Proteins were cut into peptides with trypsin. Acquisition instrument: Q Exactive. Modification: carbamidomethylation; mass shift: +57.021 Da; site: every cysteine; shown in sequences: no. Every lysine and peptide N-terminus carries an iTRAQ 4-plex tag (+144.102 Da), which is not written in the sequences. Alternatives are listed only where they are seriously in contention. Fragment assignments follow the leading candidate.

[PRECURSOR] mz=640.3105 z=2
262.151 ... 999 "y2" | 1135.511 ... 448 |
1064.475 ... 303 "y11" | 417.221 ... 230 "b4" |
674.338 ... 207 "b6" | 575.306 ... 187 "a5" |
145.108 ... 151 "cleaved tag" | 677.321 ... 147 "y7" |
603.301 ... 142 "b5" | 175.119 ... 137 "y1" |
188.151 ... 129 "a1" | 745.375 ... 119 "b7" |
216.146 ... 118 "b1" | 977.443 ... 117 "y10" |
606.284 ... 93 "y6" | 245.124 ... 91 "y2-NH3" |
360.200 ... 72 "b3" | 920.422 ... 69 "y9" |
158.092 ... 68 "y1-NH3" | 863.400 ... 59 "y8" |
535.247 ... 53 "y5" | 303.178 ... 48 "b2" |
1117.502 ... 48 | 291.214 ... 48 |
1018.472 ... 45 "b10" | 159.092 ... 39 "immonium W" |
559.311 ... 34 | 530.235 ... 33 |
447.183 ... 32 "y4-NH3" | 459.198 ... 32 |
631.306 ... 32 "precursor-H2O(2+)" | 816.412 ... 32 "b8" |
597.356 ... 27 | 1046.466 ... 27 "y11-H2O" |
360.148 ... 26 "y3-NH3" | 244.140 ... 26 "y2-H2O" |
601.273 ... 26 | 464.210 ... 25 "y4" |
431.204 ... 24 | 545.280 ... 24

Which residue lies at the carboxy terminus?
R, that is, arginine.

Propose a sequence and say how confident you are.
ASGGWAAASDSR
Chance of being right: 99%
Also possible: none found

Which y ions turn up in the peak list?
y1, y2, y4, y5, y6, y7, y8, y9, y10 and y11.

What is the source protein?
Glutathione hydrolase 1 proenzyme (Ggt1, Q60928), residues 549 to 560.

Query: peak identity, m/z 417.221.
The signal at m/z 417.221 is annotated b4: the first 4 residues (ASGG), charge 1+.